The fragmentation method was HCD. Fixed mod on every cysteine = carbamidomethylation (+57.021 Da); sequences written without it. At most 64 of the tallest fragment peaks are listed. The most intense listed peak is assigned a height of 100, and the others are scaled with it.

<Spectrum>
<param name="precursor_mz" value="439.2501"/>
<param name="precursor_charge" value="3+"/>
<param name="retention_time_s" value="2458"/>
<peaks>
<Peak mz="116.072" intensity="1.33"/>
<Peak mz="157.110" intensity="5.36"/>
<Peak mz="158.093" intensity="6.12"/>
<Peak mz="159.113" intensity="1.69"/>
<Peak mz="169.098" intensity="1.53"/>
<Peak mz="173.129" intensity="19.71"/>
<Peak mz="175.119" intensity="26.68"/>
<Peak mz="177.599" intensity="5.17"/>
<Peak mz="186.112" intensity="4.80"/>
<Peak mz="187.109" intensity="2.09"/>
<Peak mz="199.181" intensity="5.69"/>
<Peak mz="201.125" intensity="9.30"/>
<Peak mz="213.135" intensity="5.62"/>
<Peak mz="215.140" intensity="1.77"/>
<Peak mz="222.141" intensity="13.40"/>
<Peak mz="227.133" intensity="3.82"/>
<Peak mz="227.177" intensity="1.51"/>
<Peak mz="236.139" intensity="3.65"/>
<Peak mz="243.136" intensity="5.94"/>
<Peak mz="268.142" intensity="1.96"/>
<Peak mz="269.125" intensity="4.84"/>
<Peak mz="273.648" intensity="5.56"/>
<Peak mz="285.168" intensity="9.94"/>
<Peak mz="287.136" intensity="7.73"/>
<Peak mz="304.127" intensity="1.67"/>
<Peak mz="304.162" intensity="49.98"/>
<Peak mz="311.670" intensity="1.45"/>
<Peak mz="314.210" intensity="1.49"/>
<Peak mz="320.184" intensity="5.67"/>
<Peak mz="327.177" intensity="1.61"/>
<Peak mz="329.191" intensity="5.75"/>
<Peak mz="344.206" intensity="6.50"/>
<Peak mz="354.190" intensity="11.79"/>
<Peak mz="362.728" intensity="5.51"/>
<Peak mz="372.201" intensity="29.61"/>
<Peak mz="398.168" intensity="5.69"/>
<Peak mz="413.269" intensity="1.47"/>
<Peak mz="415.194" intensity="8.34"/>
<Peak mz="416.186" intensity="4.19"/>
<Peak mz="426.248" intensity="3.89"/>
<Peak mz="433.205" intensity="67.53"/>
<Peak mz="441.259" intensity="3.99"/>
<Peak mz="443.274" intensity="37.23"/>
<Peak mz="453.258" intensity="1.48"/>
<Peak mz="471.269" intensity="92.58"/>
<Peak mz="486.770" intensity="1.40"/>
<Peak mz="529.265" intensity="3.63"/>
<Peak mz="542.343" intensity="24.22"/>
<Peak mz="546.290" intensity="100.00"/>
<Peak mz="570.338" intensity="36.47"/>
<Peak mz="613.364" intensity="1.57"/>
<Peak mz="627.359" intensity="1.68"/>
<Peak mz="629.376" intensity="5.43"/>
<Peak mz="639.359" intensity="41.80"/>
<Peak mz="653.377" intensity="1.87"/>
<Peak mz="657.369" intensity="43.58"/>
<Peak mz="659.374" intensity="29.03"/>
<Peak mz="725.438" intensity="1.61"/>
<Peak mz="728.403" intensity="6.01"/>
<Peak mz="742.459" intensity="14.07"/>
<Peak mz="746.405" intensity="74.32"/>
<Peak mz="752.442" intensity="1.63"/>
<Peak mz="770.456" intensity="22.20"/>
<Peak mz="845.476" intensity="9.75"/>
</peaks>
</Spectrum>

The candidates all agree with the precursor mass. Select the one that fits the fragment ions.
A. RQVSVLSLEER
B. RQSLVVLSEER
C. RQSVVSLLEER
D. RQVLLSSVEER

Candidate C.

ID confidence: firm
Peak annotations:
546.290	y4
471.269	b4
746.405	y6
433.205	y3
304.162	y2
657.369	b6
639.359	b6-18
443.274	a4
570.338	b5
372.201	b3
659.374	y5
175.119	y1
542.343	a5
770.456	b7
173.129	int SL-28
742.459	a7
354.190	b3-18
285.168	b2
845.476	y7
201.125	int SL
415.194	y3-18
287.136	y2-17
344.206	a3
158.093	y1-17
728.403	y6-18
243.136	int LE
329.191	b6^2+
199.181	int LL-28
320.184	b6-18^2+
273.648	y4^2+
629.376	a6
157.110	y1-18
177.599	b3-18^2+
227.133	b4-18^2+
236.139	b4^2+
529.265	y4-17
187.109	int SV
268.142	b2-17
215.140	int LE-28
159.113	int SV-28
752.442	b7-18
169.098	int SV-18
227.177	int LL
314.210	int SLL
453.258	b4-18